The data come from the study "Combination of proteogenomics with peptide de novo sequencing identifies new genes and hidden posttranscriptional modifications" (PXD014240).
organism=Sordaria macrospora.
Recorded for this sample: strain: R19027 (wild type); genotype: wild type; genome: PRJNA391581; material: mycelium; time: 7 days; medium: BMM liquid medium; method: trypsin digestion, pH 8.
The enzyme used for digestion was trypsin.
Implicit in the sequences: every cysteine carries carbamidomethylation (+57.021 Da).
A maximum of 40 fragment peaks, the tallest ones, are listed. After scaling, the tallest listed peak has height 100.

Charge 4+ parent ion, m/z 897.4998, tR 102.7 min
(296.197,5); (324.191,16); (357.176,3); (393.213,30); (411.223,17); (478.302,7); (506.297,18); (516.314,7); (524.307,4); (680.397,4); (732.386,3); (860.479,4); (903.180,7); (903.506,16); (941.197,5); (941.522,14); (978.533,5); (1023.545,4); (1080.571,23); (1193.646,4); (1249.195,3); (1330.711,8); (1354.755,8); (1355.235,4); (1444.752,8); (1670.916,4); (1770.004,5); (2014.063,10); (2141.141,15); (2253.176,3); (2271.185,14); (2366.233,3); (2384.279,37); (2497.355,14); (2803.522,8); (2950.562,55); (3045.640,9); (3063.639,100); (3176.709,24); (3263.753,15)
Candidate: (pyro)-QVLSILENPLLLEKEDVLINHLGYKTDVIER (99%)
Elemental formula: C163H268N40O50 | Precursor mass error: +1.2 ppm | Intensity explained: 87% | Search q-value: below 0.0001 | Organism: Sordaria macrospora | Residues the ladder does not order: Q1-L3, P9-L10, E13-K14, E15-D16, T26-D27, V28-R31
What each peak is: 296.20 is a3, 324.19 is b3, 357.18 is LEN internal, 393.21 is b4-H2O, 411.22 is b4, 506.30 is b5-H2O, 516.31 is y4, 524.31 is b5, 732.39 is y6, 860.48 is y7, 903.18 is y23+++, 941.20 is y24+++, 1023.55 is y8, 1080.57 is y9, 1193.65 is y10, 1249.20 is y21++, 1330.71 is y11, 1355.24 is b24-H2O++, 1444.75 is y12, 1670.92 is y14, 1770.00 is y15, 2014.06 is y17, 2253.18 is y19-H2O, 2271.19 is y19, 2366.23 is y20-H2O, 2384.28 is y20, 2497.36 is y21, 2803.52 is y24-H2O, 2950.56 is y25, 3045.64 is y26-H2O, 3063.64 is y26, 3176.71 is y27, 3263.75 is y28